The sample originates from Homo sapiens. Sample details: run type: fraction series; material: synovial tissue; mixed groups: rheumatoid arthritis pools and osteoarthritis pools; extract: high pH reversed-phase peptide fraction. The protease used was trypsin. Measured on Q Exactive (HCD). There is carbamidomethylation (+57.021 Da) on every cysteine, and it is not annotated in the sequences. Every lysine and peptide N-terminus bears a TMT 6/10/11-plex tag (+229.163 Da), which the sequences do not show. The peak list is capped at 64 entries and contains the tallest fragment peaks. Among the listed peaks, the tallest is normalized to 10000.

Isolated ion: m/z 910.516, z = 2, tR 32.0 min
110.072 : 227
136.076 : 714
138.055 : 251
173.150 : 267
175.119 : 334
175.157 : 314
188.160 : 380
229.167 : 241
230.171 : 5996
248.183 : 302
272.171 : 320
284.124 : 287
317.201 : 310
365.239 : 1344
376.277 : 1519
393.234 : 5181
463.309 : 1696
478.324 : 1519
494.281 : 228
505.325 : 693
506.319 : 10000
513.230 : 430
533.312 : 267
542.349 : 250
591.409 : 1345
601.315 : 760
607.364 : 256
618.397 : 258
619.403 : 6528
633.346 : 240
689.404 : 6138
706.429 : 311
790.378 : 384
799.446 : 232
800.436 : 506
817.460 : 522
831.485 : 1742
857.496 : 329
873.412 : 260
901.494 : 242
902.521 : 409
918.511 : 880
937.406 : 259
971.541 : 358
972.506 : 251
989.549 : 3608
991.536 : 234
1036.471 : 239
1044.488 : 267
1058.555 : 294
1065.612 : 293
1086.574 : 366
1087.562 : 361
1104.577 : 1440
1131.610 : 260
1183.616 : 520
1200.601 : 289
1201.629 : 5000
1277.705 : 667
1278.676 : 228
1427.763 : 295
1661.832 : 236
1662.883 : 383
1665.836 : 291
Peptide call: YLIPN[Deamidated]ATQPESK, probability 99%
Formula: C77[13C]8H136N16[15N]2O25
Theoretical neutral mass: 1819.0133 Da
Measured neutral mass: 1819.017 Da
Order not shown by the fragments: P9-E10
Fragment assignments: 506.319: b2 | 619.403: b3 | 689.404: y4 | 230.171: cleaved tag | 393.234: b1 | 1201.629: y9 | 989.549: y7 | 831.485: b5 | 463.309: y2 | 376.277: y1 | 478.324: a2 | 1104.577: y8 | 591.409: a3 | 365.239: a1 | 918.511: y6 | 601.315: y9(2+) | 136.076: imm. Y | 817.460: y5 | 1183.616: y9-18 | 800.436: y5-17 | 513.230: PN[Deamidated]ATQ internal | 902.521: b6 | 1086.574: y8-18 | 971.541: y7-18 | 284.124: PN[Deamidated]A internal | 799.446: y5-18